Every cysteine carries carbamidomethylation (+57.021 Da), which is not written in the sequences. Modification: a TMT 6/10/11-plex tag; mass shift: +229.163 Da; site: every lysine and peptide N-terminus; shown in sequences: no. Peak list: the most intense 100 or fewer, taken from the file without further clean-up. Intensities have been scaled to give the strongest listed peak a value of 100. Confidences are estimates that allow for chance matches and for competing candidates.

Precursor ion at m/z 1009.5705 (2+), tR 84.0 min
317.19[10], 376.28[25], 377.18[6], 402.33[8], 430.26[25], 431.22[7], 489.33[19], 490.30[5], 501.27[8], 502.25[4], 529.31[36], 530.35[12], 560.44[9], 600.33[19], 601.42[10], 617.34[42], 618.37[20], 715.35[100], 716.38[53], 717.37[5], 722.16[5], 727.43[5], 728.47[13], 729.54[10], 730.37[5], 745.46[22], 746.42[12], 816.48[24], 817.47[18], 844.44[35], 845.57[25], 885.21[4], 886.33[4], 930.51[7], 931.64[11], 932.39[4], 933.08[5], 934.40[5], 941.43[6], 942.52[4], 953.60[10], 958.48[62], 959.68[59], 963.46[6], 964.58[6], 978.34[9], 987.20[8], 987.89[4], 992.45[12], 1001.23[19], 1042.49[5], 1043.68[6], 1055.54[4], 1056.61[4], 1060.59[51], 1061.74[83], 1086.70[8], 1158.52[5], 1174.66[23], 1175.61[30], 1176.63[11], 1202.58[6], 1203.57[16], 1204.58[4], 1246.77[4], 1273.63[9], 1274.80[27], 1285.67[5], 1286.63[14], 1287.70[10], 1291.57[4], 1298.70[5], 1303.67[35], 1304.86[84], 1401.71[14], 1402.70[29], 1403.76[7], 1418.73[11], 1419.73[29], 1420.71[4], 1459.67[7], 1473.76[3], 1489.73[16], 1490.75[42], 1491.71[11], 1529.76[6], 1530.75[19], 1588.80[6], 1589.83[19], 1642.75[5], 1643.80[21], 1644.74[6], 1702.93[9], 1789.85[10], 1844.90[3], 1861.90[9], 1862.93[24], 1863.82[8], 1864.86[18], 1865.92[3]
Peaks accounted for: 376.28 y1, 489.33 y2, 560.44 y3, 617.34 y4, 745.46 y5, 816.48 y6, 963.46 y7, 1060.59 y8, 1174.66 y9, 1303.67 y10, 1418.73 y11, 1489.73 y12, 1588.80 y13, 317.19 b1, 430.26 b2, 529.31 b3, 600.33 b4, 715.35 b5, 844.44 b6, 958.48 b7, 1055.54 b8, 1202.58 b9, 1273.63 b10, 1401.71 b11, 1529.76 b13, 1642.75 b14, 727.43 y5-H2O, 728.47 y5-NH3, 1043.68 y8-NH3, 1285.67 y10-H2O, 1286.63 y10-NH3, 941.43 b7-NH3, 402.33 a2, 501.27 a3, 930.51 a7, 377.18 y1 13C, 431.22 b2 13C, 490.30 y2 13C, 530.35 b3 13C, 618.37 y4 13C, 716.38 b5 13C, 746.42 y5 13C, 942.52 b7-NH3 13C, 1287.70 y10-NH3 13C
Plausible peptides:
* SLVADENPFAQGALK, firm, 99%
PTMs: only the fixed ones
Monoisotopic mass: 2017.1250 Da
Error: +0.7 ppm
Backbone bonds with an ion: 14 of 14
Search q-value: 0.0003
Source protein: Gelsolin (GSN, P06396)
Protein's organism: Homo sapiens
Order not shown by the fragments: none

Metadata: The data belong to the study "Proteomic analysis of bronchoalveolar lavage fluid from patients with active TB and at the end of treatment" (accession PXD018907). organism=Homo sapiens. Conditions of this sample: material: bronchoalveolar lavage fluid supernatant; mixed groups: active TB pretreatment and end of treatment in one TMT set; extract: albumin and IgG depleted, C18 StageTip fractionated peptides; fraction: fraction 5. Proteolytic enzyme: trypsin. Instrument: Orbitrap Fusion Lumos; fragmentation: CID. Expect fragment mass errors of up to 0.5 m/z.